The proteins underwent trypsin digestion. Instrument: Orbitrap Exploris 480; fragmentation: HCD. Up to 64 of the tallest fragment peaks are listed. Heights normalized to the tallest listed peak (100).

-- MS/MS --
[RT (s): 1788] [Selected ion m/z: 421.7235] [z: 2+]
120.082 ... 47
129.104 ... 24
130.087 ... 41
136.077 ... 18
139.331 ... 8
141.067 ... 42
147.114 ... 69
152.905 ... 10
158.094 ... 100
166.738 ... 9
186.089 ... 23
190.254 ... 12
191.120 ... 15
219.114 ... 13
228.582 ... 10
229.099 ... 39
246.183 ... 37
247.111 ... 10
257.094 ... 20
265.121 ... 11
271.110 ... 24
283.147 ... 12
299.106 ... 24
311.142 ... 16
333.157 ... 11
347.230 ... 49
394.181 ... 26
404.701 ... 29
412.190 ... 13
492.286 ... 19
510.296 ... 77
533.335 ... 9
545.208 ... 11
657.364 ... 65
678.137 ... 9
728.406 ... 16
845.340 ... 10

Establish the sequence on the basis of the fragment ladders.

The precursor, m/z 421.7235 with charge state 2+, has neutral mass 841.432 Da.

We read the y series from the C-terminus, starting from water plus a proton (19.018):
y1 147.114: +128.096 = K
y2 246.183: +99.069 = V
y3 347.230: +101.047 = T
y4 510.296: +163.066 = Y
y5 657.364: +147.068 = F
y6 728.406: +71.042 = A
Remainder from the last y ion to MH+: 114.03 = N

b series read N-terminus first; origin at a proton (1.007):
b2 186.089: +185.082 = maybe A + N, or G + Q; order not shown
b3 333.157: +147.068 = F

Record: peptide NAFYTVK, matched; mass 841.433 Da, calculated.

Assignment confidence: 0.99
What each peak is:
mz,ion
147.114,y1+
246.183,y2+
347.230,y3+
510.296,y4+
657.364,y5+
728.406,y6+
186.089,b2+
333.157,b3+
129.104,y1-H2O+
130.087,y1-NH3+
492.286,y4-H2O+
158.094,a2+
191.120,int(AF-CO)
219.114,int(AF)
247.111,int(YT-H2O)
265.121,int(YT)
283.147,int(FY-CO)
311.142,int(FY)
394.181,int(FYT-H2O)
412.190,int(FYT)
120.082,imm. F
136.077,imm. Y